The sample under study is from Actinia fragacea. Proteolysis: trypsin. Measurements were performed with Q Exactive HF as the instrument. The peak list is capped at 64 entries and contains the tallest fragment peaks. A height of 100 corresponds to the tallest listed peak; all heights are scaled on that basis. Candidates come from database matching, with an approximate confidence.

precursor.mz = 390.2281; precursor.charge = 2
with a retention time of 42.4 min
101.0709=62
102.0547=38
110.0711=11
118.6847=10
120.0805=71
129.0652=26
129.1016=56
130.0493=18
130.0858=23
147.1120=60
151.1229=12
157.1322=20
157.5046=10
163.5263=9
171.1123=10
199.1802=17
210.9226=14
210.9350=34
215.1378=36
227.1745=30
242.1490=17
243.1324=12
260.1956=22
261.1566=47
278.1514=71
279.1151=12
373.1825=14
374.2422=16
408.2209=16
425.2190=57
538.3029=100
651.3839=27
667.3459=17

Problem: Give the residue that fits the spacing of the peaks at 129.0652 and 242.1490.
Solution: Observed 113.0838, residue mass 113.0841, matched to leucine or isoleucine (L/I).

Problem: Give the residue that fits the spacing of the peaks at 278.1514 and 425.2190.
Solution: Peak-to-peak difference 147.0676; matches phenylalanine (F), residue mass 147.0684.

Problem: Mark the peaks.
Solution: 147.11 [y1 +K]; 278.15 [y2 +M]; 425.22 [y3 +F]; 538.30 [y4 +L]; 651.38 [y5 +I]; 129.07 [b2 +GA]; 242.15 [b3 +I]; 129.10 [y1-18]; 130.09 [y1-17]; 101.07 [a2]; 199.18 [internal IL-28]; 227.17 [internal IL]; 261.16 [internal LF]; 279.12 [internal FM]; 374.24 [internal ILF]; 120.08 [immonium F]

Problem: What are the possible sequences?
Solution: GAILFMK, high

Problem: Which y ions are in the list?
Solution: y1, y2, y3, y4 and y5.

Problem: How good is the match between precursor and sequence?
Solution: Theoretical m/z = 390.2278, thus error = +0.7 ppm.

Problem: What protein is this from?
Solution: Uncharacterized protein LOC116290842 (LOC116290842, A0A6P8HFQ7, Actinia tenebrosa), residues 56 to 62.